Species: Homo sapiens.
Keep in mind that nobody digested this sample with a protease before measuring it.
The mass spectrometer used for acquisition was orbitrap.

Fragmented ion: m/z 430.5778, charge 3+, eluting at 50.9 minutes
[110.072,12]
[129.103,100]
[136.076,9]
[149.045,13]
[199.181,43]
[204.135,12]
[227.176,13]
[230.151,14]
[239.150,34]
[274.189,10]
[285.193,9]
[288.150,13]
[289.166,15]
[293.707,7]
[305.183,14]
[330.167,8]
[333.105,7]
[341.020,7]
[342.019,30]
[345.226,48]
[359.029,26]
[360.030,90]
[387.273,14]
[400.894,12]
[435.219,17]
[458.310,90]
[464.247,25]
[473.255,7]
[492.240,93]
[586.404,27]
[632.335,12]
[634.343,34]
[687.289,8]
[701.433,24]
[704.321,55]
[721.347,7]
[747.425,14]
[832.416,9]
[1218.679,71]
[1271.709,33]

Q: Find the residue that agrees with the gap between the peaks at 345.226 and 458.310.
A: The peaks are 113.084 apart, matching leucine or isoleucine (L/I) with residue mass 113.084.

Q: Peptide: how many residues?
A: Its length is 11 residues.

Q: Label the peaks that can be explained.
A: {"y3": 345.226, "y4": 458.310, "y5": 586.404, "y5 2+": 293.707, "y6": 701.433, "b2": 288.150, "b3": 435.219, "b4": 492.240, "b6": 704.321, "b7": 832.416, "b8 2+": 473.255, "y5-NH3 2+": 285.193, "b6-NH3": 687.289, "b8-H2O 2+": 464.247}

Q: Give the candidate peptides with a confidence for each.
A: RMFGPDKLVRA (prob. 99%)

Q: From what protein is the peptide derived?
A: DNA repair protein XRCC1 (XRCC1, P18887), residues 109 to 119.